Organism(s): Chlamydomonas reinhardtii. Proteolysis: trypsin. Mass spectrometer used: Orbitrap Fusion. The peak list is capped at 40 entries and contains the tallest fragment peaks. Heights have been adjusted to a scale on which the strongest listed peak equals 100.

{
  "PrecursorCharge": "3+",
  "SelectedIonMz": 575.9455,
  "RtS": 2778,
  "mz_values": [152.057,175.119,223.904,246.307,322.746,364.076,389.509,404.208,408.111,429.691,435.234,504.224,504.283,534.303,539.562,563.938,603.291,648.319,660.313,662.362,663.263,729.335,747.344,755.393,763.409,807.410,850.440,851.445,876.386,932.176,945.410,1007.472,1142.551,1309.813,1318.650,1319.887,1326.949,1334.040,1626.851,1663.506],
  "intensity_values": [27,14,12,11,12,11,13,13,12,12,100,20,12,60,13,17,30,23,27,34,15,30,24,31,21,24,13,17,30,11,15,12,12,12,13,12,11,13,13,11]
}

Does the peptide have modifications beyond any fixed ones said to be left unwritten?
No, none.

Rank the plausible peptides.
RMSEVGSESTQVPYR, probability 99%

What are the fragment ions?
{"435.234": "y3", "534.303": "y4", "662.362": "y5", "729.335": "b7-H2O", "876.386": "b8", "603.291": "b5", "660.313": "b6", "747.344": "b7", "763.409": "y6", "504.224": "b4", "945.410": "b9-H2O", "175.119": "y1", "850.440": "y7", "429.691": "b8-H2O++"}

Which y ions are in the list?
y1, y3, y4, y5, y6 and y7.

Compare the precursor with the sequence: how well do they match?
m/z calculated: 575.9457. Resulting error: -0.3 ppm.